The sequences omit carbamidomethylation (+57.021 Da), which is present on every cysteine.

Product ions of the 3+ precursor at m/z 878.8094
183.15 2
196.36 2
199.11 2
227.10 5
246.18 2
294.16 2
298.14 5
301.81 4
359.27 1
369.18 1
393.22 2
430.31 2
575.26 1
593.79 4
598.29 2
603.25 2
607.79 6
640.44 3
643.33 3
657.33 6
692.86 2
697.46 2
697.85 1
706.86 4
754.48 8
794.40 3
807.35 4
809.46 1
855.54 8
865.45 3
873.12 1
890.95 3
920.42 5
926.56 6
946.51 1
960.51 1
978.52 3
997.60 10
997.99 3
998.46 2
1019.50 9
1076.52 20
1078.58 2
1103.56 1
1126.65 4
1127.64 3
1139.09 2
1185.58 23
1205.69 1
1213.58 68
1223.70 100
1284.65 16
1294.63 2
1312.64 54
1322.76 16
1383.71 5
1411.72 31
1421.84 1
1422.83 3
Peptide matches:
* YSGASHGFIVGHVVPEAATGGPIALVK | near certain, 99%
Formula: C121H188N32O34
Theoretical neutral mass: 2633.3966 Da
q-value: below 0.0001
Species: Sordaria macrospora
Measured neutral mass: 2633.406 Da
Residues whose order the peaks leave open: Y1-H6, G7-F8, P22-I23, V26-K27
Assignments: int PE-CO = 199.11, int PE = 227.10, y_2 = 246.18, int VGH = 294.16, int PEA = 298.14, y_3 = 359.27, int PEAA = 369.18, int VGHV = 393.22, y_4 = 430.31, a_6 = 575.26, b_12-H2O++ = 598.29, b_6 = 603.25, y_6 = 640.44, y_7 = 697.46, y_8 = 754.48, b_8 = 807.35, y_9 = 855.54, parent-NH3+++ = 873.12, b_9 = 920.42, y_10 = 926.56, y_11 = 997.60, b_21++ = 997.99, b_10 = 1019.50, b_11 = 1076.52, y_12 = 1126.65, a_12 = 1185.58, y_13-H2O = 1205.69, b_12 = 1213.58, y_13 = 1223.70, a_13 = 1284.65, b_13-H2O = 1294.63, b_13 = 1312.64, y_14 = 1322.76, a_14 = 1383.71, b_14 = 1411.72, y_15 = 1421.84

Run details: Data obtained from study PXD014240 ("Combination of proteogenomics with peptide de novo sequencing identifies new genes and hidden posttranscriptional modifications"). The sample derives from Sordaria macrospora. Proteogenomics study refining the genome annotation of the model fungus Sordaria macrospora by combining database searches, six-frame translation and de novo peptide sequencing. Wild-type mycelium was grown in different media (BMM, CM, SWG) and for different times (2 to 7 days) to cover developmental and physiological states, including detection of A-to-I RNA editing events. Conditions of this sample: strain: R19027 (wild type); genotype: wild type; genome: PRJNA391581; material: mycelium; time: 7 days; medium: BMM liquid medium; method: trypsin digestion, pH 8. Proteins were subjected to digestion with trypsin.